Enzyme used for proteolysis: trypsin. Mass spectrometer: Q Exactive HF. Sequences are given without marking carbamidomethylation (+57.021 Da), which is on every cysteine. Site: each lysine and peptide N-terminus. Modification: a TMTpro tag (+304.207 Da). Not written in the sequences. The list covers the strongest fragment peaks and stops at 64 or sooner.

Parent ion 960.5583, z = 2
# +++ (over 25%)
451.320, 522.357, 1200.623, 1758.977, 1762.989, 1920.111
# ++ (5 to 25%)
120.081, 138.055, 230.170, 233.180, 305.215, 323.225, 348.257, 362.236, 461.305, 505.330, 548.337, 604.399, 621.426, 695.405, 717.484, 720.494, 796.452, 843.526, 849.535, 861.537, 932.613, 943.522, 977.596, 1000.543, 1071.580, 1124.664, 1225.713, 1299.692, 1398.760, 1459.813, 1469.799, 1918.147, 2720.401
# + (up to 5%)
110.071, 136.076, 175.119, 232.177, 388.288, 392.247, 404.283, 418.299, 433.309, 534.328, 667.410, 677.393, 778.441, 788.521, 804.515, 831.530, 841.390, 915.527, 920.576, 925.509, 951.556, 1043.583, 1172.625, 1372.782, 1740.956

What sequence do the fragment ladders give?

Precursor m/z 960.5583, charge 2+, neutral mass 1919.102 Da.

The y-ion series, read from the C-terminus, with a start of 19.018 (water plus a proton):
y1 451.320: +432.302 = K(+304.21)
y2 522.357: +71.037 = A
y3 621.426: +99.069 = V
y4 720.494: +99.068 = V
y5 849.535: +129.041 = E
y6 920.576: +71.041 = A
y7 977.596: +57.020 = G
y8 1124.664: +147.068 = F
y9 1225.713: +101.049 = T
y10 1372.782: +147.069 = F
y11 1459.813: +87.031 = S
From: last y ion; to: whole peptide (MH+); difference: 460.30 = a mass that would fit R, or G + V, after taking off the terminal +304.21

b ladder, starting at 1.007 for a proton, read from the N-terminus:
b1 362.236: +361.229 = G with the terminal +304.21
b2 461.305: +99.069 = V
b3 548.337: +87.032 = S
b4 695.405: +147.068 = F
b5 796.452: +101.047 = T
b6 943.522: +147.070 = F
b7 1000.543: +57.021 = G
b8 1071.580: +71.037 = A
b9 1200.623: +129.043 = E
b10 1299.692: +99.069 = V
b11 1398.760: +99.068 = V
b12 1469.799: +71.039 = A
The last b ion falls 432.30 short of MH+ minus water, which corresponds to K(+304.21)

The matched sequence, GVSFTFGAEVVAK, has a theoretical mass of 1919.101 Da.

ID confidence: high
Fragment assignments:
m/z 1920.111: prec
m/z 1200.623: b9
m/z 451.320: y1
m/z 522.357: y2
m/z 1299.692: b10
m/z 796.452: b5
m/z 1398.760: b11
m/z 621.426: y3
m/z 1000.543: b7
m/z 977.596: y7
m/z 461.305: b2
m/z 695.405: b4
m/z 548.337: b3
m/z 604.399: y3-NH3
m/z 305.215: tag ion
m/z 1071.580: b8
m/z 943.522: b6
m/z 362.236: b1
m/z 720.494: y4
m/z 1124.664: y8
m/z 1469.799: b12
m/z 1225.713: y9
m/z 505.330: y2-NH3
m/z 849.535: y5
m/z 120.081: immonium F
m/z 1459.813: y11
m/z 951.556: prec-H2O++
m/z 433.309: a2
m/z 667.410: a4
m/z 778.441: b5-H2O
m/z 1372.782: y10
m/z 920.576: y6
m/z 831.530: y5-H2O
m/z 915.527: a6
m/z 925.509: b6-H2O
m/z 1172.625: a9
m/z 677.393: b4-H2O
m/z 1043.583: a8